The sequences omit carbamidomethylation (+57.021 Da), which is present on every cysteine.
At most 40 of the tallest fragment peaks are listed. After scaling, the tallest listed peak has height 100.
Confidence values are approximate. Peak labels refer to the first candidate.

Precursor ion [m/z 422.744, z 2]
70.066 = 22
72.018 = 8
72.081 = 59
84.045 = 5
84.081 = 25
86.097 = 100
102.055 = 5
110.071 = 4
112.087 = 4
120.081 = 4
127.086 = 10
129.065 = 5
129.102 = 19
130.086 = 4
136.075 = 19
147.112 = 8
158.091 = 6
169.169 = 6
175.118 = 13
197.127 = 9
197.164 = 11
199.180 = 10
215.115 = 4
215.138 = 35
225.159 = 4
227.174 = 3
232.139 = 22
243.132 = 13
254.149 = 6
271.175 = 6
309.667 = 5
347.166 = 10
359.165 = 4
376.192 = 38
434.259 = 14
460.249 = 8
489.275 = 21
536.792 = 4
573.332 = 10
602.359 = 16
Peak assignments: 175.12 y1 +R, 232.14 y2 +G, 376.19 y4 +GS, 489.28 y5 +L, 602.36 y6 +L, 243.13 b2 +EI, 158.09 y1-17, 215.12 y2-17, 359.17 y4-17, 102.06 a1, 215.14 a2, 199.18 internal IL-28, 227.17 internal IL, 84.05 Imm-E-18, 86.10 Imm-L/I, 112.09 Imm-R-17
Assignment: EILLGSGR
P(correct): 90%
Modified residues: none | Chemical formula: C36H65N11O12 | Intensity explained: 52% | From protein: AmmeMemoRadiSam system protein B (NITMOv2_3296, A0A0K2GFQ7) | Taxon: Nitrospira moscoviensis | Order not shown by the fragments: E1-I2, G5-S6

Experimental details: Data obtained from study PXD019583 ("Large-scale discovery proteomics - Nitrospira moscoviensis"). The analysed material came from Nitrospira moscoviensis. Sample details: run type: fraction series; strain: M-1; genome: NZ_CP011801.1; material: cells; medium: NOB mineral salts medium with nitrite; setting: membrane bioreactor, steady state; extract: soluble protein fraction, high pH reversed-phase fractionated; fraction: high pH fraction 3. The digest was prepared with trypsin. For these measurements the instrument was Q Exactive.